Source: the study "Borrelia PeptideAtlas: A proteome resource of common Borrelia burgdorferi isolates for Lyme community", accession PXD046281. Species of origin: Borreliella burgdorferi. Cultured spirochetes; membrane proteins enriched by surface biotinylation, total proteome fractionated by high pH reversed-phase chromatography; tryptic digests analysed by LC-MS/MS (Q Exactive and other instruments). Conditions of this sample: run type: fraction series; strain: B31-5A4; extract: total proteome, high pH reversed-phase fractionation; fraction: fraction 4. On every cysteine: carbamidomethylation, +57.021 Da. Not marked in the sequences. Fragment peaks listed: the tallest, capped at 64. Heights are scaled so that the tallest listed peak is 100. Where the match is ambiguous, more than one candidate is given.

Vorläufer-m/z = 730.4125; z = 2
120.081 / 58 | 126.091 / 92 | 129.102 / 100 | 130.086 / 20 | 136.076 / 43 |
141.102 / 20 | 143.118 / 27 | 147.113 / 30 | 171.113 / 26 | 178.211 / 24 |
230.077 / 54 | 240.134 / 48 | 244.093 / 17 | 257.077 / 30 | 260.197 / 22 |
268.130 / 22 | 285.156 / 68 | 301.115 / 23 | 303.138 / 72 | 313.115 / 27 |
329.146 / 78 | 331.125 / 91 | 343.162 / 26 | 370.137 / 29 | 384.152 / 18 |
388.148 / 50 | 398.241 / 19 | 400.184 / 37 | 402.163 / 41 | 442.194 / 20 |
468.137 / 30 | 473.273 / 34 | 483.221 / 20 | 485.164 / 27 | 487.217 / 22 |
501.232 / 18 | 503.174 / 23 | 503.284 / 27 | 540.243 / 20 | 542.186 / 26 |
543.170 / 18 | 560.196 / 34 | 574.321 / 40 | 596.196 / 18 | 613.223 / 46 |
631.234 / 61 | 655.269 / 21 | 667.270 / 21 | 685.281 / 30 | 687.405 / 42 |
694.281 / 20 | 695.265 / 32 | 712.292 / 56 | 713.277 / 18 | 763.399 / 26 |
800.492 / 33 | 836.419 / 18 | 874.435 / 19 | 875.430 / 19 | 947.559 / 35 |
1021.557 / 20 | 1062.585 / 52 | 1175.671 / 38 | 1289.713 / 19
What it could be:
1. [Acetyl]-KNLDFIIANELK: very high, 99%
Chemical formula: C67H110N16O20
Share of listed intensity explained: 32%
Precursor neutral mass: 1458.810 Da
Order not fixed by the main ion series: N9-E10
Matched peaks:
120.081 / 58 <imm F> | 126.091 / 92 <?> | 129.102 / 100 <y1-H2O> | 130.086 / 20 <y1-NH3> | 136.076 / 43 <?> |
141.102 / 20 <?> | 143.118 / 27 <a1> | 147.113 / 30 <y1> | 171.113 / 26 <b1> | 178.211 / 24 <?> |
230.077 / 54 <?> | 240.134 / 48 <?> | 244.093 / 17 <?> | 257.077 / 30 <?> | 260.197 / 22 <y2> |
268.130 / 22 <b2-NH3> | 285.156 / 68 <b2> | 301.115 / 23 <?> | 303.138 / 72 <?> | 313.115 / 27 <?> |
329.146 / 78 <?> | 331.125 / 91 <?> | 343.162 / 26 <int(NLD)> | 370.137 / 29 <?> | 384.152 / 18 <?> |
388.148 / 50 <?> | 398.241 / 19 <b3> | 400.184 / 37 <?> | 402.163 / 41 <?> | 442.194 / 20 <?> |
468.137 / 30 <?> | 473.273 / 34 <?> | 483.221 / 20 <?> | 485.164 / 27 <?> | 487.217 / 22 <?> |
501.232 / 18 <?> | 503.174 / 23 <?> | 503.284 / 27 <y4> | 540.243 / 20 <?> | 542.186 / 26 <?> |
543.170 / 18 <?> | 560.196 / 34 <?> | 574.321 / 40 <y5> | 596.196 / 18 <?> | 613.223 / 46 <?> |
631.234 / 61 <?> | 655.269 / 21 <?> | 667.270 / 21 <?> | 685.281 / 30 <?> | 687.405 / 42 <y6> |
694.281 / 20 <?> | 695.265 / 32 <?> | 712.292 / 56 <?> | 713.277 / 18 <?> | 763.399 / 26 <?> |
800.492 / 33 <y7> | 836.419 / 18 <?> | 874.435 / 19 <?> | 875.430 / 19 <?> | 947.559 / 35 <y8> |
1021.557 / 20 <?> | 1062.585 / 52 <y9> | 1175.671 / 38 <y10> | 1289.713 / 19 <y11>